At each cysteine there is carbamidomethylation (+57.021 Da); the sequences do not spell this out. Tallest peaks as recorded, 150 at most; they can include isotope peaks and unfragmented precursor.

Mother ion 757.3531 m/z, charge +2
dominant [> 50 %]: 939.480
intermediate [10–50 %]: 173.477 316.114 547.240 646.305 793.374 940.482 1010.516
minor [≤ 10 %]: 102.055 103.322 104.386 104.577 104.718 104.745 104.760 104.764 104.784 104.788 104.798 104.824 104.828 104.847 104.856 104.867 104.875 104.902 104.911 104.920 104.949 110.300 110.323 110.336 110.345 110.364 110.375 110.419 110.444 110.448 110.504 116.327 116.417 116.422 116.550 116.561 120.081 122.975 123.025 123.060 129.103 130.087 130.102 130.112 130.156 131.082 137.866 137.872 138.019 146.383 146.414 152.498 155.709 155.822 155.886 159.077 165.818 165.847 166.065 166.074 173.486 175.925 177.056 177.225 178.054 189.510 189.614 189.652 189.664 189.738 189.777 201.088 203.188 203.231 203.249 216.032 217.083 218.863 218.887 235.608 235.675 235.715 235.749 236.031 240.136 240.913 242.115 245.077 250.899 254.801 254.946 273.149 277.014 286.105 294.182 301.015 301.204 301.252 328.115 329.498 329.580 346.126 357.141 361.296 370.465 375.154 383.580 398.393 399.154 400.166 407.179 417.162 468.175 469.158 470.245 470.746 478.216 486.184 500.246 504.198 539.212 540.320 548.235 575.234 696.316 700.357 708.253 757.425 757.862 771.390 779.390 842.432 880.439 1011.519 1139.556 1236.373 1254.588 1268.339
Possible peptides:
#1 ASTDEAPAACFVFK (prob. 99%)
Chemical formula: C67H100N16O22S; Monoisotopic mass: 1512.6919 Da; Precursor mass error: -0.2 ppm; Intensity explained: 54%; Backbone bonds with an ion: 10 of 13; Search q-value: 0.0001; Observed mass: 1512.692 Da
Matched peaks: imm(E) 102.055 | imm(F) 120.081 | y1-H2O 129.103 | y1-NH3 130.087 | a2 131.082 | b2 159.077 | EA internal 201.088 | TD internal 217.083 | APA internal 240.136 | b3-H2O 242.115 | DE internal 245.077 | y2 294.182 | DEA internal 316.114 | TDE-H2O internal 328.115 | TDE internal 346.126 | b4-H2O 357.141 | b4 375.154 | PAAC internal 400.166 | CFV internal 407.179 | TDEA internal 417.162 | y8^2+ 470.245 | y8^2+ 13C 470.746 | ACFV internal 478.216 | b5-H2O 486.184 | b5 504.198 | y4 540.320 | a6 547.240 | b6 575.234 | PAACFV internal 646.305 | y5 700.357 | y6 771.390 | y7 842.432 | y8 939.480 | y8 13C 940.482 | y9 1010.516 | y9 13C 1011.519 | y10 1139.556 | y11 1254.588

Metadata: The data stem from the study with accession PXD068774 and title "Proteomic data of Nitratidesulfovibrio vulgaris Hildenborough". Species sampled: Nitratidesulfovibrio vulgaris str. Hildenborough. Proteolysis: trypsin. The measurements used Orbitrap Fusion as the mass spectrometer and HCD for fragmentation.